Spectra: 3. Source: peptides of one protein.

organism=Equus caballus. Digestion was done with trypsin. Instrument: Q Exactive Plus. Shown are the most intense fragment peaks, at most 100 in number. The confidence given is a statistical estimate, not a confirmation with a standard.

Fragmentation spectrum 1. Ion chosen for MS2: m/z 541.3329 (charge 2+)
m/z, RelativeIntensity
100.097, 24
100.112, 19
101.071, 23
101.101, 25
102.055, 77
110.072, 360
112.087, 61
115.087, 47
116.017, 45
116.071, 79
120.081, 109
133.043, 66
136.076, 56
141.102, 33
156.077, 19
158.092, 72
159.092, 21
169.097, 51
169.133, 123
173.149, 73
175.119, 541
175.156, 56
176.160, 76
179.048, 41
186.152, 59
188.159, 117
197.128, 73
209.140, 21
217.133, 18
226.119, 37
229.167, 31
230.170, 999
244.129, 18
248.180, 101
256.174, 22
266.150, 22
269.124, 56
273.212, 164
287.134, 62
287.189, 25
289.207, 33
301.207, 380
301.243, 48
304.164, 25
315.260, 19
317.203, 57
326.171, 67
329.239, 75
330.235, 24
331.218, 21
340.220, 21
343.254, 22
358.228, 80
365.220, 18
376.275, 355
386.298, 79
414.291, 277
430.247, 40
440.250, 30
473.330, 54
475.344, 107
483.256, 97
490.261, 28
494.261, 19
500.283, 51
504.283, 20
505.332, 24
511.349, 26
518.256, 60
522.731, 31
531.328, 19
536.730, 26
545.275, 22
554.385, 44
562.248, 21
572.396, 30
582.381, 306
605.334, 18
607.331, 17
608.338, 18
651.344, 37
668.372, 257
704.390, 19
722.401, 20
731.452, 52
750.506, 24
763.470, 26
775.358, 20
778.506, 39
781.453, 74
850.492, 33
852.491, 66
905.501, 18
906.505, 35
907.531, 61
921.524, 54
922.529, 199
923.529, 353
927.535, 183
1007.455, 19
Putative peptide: [TMT6plex]-ALPAPVER
Confidence in the match: very strong
Runners-up: none
Assignments: immonium E (102.055); immonium R-17 (112.087); y1-17 (158.092); y1 (175.119); whole tag (230.170); int. PAP (266.150); a1 (273.212); y2-17 (287.134); b1 (301.207); y2 (304.164); int. PVE (326.171); int. PAPV (365.220); a2 (386.298); b2 (414.291); y4-17 (483.256); int. PAPVE (494.261); y4 (500.283); b3 (511.349); a4 (554.385); b4 (582.381); y6-17 (651.344); y6 (668.372); a6 (750.506); b6 (778.506); y7 (781.453)

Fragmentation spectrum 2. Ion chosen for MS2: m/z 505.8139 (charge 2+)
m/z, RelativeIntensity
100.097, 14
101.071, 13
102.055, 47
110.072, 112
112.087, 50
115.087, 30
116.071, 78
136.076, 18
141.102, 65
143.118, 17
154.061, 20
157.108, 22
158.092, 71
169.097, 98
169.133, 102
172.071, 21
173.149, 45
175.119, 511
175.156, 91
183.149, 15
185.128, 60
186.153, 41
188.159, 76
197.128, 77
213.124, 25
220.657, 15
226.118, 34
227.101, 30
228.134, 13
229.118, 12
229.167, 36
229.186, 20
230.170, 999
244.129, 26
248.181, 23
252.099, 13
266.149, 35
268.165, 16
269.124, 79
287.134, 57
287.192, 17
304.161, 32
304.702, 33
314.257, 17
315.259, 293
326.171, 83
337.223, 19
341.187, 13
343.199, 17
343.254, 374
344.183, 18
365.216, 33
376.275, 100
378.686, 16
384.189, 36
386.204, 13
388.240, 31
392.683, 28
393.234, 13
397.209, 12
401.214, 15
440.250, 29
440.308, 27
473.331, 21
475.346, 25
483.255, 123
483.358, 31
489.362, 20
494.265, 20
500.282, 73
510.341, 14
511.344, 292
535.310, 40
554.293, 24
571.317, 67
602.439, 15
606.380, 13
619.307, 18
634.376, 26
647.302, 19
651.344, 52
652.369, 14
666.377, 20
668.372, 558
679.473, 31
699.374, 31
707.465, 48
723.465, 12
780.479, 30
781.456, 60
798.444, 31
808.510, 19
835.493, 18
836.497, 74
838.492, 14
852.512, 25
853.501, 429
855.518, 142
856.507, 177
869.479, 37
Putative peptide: [TMT6plex]-LPAPVER
Confidence in the match: strong
Runners-up: none
Assignments: immonium E (102.055); immonium R-17 (112.087); y1-18 (157.108); y1-17 (158.092); y1 (175.119); whole tag (230.170); int. PAP (266.149); int. APV (268.165); y2-17 (287.134); y2 (304.161); a1 (315.259); int. PVE (326.171); b1 (343.254); int. PAPV (365.216); y3-17 (386.204); int. APVE (397.209); b2 (440.308); y4-17 (483.255); y4 (500.282); b3 (511.344); y5-17 (554.293); y5 (571.317); y6-17 (651.344); y6 (668.372); a5 (679.473); b5 (707.465)

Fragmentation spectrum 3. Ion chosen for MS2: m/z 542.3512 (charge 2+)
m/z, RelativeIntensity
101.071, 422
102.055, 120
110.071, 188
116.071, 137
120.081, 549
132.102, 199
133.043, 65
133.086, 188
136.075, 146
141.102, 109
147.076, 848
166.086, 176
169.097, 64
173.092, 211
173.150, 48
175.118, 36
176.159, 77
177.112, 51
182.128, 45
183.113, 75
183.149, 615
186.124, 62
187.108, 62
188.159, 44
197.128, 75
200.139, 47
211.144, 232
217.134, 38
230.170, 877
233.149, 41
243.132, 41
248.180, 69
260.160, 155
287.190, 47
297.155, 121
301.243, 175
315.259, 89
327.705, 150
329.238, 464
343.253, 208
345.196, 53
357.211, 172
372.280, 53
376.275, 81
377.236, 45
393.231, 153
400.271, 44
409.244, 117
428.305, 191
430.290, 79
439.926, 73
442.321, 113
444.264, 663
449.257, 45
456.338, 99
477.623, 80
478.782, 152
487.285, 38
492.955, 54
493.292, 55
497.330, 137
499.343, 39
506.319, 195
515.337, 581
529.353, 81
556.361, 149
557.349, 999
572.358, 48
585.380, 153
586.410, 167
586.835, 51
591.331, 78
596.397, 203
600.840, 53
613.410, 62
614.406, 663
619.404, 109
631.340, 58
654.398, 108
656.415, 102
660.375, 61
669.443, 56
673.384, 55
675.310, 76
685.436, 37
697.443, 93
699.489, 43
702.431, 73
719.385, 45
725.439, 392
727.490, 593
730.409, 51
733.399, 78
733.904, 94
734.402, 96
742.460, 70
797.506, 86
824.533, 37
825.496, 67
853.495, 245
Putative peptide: [TMT6plex]-VVSVLPIQ
Confidence in the match: very strong
Runners-up: none
Assignments: immonium Q (101.071); y1 (147.076); whole tag (230.170); y2-17 (243.132); y2 (260.160); a1 (301.243); b1 (329.238); y3 (357.211); b2 (428.305); b3-18 (497.330); b3 (515.337); a4 (586.410); b4-18 (596.397); b4 (614.406); a5 (699.489); b5 (727.490)

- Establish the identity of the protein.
  Immunoglobulin heavy constant mu (IGHM, H9GZQ9).

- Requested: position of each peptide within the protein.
  VVSVLPIQ (309-316), ALPAPVER (334-341), LPAPVER (335-341).

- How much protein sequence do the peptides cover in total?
  Together they cover 16 out of 525 residues (3%).